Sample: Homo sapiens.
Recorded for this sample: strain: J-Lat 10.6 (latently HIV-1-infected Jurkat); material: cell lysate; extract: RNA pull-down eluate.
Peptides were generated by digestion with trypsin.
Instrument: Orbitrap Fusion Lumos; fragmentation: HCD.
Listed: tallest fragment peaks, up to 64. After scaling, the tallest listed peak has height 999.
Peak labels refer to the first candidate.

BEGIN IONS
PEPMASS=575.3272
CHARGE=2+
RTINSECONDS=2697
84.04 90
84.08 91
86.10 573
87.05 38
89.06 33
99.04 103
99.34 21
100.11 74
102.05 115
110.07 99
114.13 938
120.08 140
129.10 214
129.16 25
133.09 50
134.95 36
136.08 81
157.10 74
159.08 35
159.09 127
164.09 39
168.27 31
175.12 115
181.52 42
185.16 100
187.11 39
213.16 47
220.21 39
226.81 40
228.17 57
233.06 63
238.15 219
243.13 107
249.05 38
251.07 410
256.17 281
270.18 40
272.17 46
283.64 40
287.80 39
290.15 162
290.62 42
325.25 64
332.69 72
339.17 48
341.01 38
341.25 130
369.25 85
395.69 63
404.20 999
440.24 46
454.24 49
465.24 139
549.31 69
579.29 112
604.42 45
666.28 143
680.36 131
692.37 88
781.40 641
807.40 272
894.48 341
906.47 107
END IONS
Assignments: 781.40 -> y6, 86.10 -> imm L/I, 894.48 -> y7, 256.17 -> b2, 238.15 -> b2-H2O, 129.10 -> a1, 120.08 -> imm F, 680.36 -> y5, 341.25 -> a3, 175.12 -> y1, 84.04 -> imm Q-NH3, 369.25 -> b3, 549.31 -> y4, 228.17 -> a2
Matches: {"K[Formyl]VITMFVQR": "35%", "[Formyl]-KVITMFVQR": "20%", "another sequence or form": "45%"}
The site of the modification is ambiguous.